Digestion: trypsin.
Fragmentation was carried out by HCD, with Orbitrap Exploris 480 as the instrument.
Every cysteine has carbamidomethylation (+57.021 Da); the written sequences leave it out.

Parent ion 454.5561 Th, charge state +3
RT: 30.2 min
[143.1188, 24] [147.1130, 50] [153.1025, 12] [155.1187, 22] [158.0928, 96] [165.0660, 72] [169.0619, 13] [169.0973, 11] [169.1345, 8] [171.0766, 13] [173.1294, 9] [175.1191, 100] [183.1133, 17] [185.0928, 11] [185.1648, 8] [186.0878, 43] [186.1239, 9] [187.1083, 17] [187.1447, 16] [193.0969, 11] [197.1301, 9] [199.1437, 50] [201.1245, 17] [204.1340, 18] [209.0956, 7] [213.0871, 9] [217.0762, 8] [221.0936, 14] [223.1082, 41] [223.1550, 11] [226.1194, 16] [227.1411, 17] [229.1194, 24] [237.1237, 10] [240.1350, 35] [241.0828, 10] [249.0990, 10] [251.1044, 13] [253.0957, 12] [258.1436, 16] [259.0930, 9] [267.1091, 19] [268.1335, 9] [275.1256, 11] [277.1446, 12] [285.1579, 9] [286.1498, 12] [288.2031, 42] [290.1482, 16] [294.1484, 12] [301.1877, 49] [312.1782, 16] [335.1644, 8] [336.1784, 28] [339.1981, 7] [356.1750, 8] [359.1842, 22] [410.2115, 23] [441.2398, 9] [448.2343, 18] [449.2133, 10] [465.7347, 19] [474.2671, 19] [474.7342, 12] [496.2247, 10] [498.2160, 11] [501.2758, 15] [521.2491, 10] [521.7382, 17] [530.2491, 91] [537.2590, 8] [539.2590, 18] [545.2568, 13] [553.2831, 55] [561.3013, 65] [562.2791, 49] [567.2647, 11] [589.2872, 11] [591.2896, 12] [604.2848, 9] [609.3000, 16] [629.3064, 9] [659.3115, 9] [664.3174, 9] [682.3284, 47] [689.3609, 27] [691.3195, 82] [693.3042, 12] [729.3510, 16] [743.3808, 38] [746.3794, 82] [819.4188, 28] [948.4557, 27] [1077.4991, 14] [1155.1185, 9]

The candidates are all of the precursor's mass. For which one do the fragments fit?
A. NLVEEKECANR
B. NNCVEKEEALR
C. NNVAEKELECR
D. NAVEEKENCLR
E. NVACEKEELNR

D = NAVEEKENCLR.

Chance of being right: 99%
Peak identities:
| m/z | ion |
|---|---|
| 175.1191 | y1 |
| 288.2031 | y2 |
| 448.2343 | y3 |
| 562.2791 | y4 |
| 691.3195 | y5 |
| 819.4188 | y6 |
| 410.2115 | y6^2+ |
| 948.4557 | y7 |
| 474.7342 | y7^2+ |
| 1077.4991 | y8 |
| 539.2590 | y8^2+ |
| 186.0878 | b2 |
| 285.1579 | b3 |
| 545.2568 | y4-NH3 |
| 465.7347 | y7-H2O^2+ |
| 530.2491 | y8-H2O^2+ |
| 169.0619 | b2-NH3 |
| 268.1335 | b3-NH3 |
| 158.0928 | a2 |